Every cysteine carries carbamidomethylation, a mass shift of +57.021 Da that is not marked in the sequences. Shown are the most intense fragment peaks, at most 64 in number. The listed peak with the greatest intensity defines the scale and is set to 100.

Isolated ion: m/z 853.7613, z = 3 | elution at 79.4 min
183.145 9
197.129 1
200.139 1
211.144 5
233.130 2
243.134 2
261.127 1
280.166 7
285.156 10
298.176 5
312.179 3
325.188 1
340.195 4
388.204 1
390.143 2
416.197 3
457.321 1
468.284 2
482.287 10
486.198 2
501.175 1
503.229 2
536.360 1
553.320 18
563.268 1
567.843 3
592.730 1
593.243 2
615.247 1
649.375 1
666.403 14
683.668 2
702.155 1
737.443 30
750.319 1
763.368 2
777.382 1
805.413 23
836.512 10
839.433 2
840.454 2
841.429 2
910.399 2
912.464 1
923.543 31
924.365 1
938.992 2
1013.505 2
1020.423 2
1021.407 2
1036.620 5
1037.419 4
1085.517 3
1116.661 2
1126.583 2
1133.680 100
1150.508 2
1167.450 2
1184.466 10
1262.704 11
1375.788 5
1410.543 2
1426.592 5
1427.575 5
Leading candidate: IGNMSYENGAM(ox)LEPLSVALAGLHR (confidence 98%)
Modified residues: oxidation on M11
Monoisotopic mass: 2558.2621 Da
Mass error: -0.0 ppm
Share of listed intensity explained: 77%
Bonds covered: 14 of 23
From protein: L-arabinitol 4-dehydrogenase (SMACR_01326, A0A8S8ZWD2)
Location: 151-174
Observed mass: 2558.262 Da
Stretches of unproven order: I1-N3, Y6-M11, G21-L22, H23-R24
Interpreted peaks: 312.179 y_2, 482.287 y_4, 553.320 y_5, 666.403 y_6, 737.443 y_7, 836.512 y_8, 923.543 y_9, 1036.620 y_10, 1133.680 y_11, 1262.704 y_12, 1375.788 y_13, 285.156 b_3, 416.197 b_4, 503.229 b_5, 1184.466 b_11, 1426.592 b_13, 233.130 y_4-NH3++, 649.375 y_6-NH3, 325.188 y_6-NH3++, 1116.661 y_11-NH3, 938.992 y_18-NH3++, 486.198 b_5-NH3, 1020.423 b_10-NH3, 1167.450 b_11-NH3, 388.204 a_4, 211.144 int PL, 243.134 int LE, 261.127 int M(ox)L, 280.166 int PLS-H2O, 298.176 int PLS, 390.143 int GNMS, 468.284 int PLSVA

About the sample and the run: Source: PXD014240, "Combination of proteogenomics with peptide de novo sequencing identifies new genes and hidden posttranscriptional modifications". The sample is from Sordaria macrospora. Experimental condition: strain: R19027 (wild type); genotype: wild type; genome: PRJNA391581; material: mycelium; time: 7 days; medium: BMM liquid medium; method: trypsin digestion, pH 8. Digest: trypsin.